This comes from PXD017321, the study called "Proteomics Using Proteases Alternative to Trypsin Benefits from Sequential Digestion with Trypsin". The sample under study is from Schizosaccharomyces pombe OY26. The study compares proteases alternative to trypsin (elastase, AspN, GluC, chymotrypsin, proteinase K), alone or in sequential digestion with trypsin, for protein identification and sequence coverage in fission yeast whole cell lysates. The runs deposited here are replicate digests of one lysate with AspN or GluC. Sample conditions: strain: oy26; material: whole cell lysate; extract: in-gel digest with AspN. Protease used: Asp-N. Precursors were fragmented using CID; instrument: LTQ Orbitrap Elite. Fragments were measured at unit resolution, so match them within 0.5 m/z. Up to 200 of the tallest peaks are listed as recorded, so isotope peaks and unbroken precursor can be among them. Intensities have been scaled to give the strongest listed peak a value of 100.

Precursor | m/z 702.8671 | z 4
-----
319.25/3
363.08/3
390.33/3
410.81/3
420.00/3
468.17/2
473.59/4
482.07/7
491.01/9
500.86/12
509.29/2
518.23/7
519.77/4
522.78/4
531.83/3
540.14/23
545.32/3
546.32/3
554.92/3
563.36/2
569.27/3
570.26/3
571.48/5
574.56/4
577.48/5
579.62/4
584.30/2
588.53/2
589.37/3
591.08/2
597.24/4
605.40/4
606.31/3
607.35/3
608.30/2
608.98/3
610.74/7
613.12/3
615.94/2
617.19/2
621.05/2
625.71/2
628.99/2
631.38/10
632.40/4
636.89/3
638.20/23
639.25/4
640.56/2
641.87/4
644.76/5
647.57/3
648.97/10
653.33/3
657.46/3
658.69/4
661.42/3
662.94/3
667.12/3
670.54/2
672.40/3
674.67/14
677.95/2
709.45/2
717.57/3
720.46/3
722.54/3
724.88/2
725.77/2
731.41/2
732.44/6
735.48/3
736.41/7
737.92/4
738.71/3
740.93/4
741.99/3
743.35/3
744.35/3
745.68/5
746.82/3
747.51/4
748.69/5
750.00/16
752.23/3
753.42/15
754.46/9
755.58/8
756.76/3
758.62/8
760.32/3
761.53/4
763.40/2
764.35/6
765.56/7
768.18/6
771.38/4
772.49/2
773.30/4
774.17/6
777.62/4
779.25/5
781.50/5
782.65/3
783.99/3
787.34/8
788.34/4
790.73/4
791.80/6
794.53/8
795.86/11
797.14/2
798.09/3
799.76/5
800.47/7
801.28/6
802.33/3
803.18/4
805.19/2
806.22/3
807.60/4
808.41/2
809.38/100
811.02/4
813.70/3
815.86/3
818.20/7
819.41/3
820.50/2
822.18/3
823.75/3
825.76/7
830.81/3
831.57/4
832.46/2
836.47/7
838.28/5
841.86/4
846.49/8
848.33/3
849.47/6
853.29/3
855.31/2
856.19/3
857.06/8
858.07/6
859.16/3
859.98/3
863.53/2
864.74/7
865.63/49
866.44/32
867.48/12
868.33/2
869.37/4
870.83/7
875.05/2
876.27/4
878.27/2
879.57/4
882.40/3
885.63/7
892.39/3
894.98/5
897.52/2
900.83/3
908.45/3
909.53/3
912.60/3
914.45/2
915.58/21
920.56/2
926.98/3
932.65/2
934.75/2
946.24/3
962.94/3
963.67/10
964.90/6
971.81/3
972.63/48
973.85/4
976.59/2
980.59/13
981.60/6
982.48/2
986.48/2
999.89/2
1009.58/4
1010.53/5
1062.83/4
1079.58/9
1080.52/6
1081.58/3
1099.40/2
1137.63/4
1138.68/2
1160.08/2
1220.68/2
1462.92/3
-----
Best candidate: DTFKNFINVITQLHKTNYIQAYH (99%)
Modifications: none | Chemical formula: C130H194N34O36 | Error: -0.1 ppm | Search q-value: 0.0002 | Protein match: Phosphoribosylformylglycinamidine synthase (ade3, O14228) | Location: 880-902 | Precursor neutral mass: 2807.439 Da
Peaks accounted for: 809.38 y13^2, 865.63 y14^2, 638.20 y10^2 or b11-H2O^2, 753.42 b6, 980.59 b8, 631.38 y5, 754.46 b6 M+1, 1079.58 b9, 491.01 b8^2, 758.62 y12^2, 794.53 y6, 1080.52 b9 M+1, 981.60 b8 M+1, 1009.58 y8, 1137.63 y9, 632.40 y5 M+1, 908.45 y7, 319.25 y2, 1138.68 y9 M+1